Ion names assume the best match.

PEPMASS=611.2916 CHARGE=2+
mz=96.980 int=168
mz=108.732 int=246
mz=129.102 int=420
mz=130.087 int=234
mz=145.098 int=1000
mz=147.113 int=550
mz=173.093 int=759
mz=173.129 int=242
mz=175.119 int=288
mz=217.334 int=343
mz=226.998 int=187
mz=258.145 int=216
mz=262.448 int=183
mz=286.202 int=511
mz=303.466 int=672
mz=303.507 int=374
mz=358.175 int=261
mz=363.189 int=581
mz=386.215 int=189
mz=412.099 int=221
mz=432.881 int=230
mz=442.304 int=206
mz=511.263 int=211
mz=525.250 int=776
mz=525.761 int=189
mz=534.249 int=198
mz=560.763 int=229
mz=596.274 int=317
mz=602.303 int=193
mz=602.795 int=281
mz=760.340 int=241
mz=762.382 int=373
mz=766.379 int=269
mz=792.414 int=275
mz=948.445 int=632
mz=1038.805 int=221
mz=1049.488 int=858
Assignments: 129.102 is y1-H2O+; 130.087 is y1-NH3+; 145.098 is a2+; 147.113 is y1+; 173.093 is b2+; 258.145 is y2-H2O+; 363.189 is y3+; 525.250 is y9++; 560.763 is y10++; 762.382 is y6+; 948.445 is y8+; 1049.488 is y9+
Putative IDs:
1) TATGEHYVSEK (prob. 99%)
PTMs: none | Mass error: +1.1 ppm | Matched intensity: 50% | Bond coverage: 6 of 10 | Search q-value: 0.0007 | Protein match: IST1 homolog (Ist1, Q9VRY6) | Taxon: Drosophila melanogaster | Neutral mass: 1220.569 Da | Stretches of unproven order: G4-E5, H6-V8, S9-E10

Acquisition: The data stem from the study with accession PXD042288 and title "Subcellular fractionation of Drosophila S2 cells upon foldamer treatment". Species sampled: Drosophila melanogaster. Sample conditions: material: cultured cells; medium: Schneider's Drosophila medium; time: 48 h. The digest was prepared with trypsin. Fragment spectra were generated by HCD and measured on Q Exactive HF.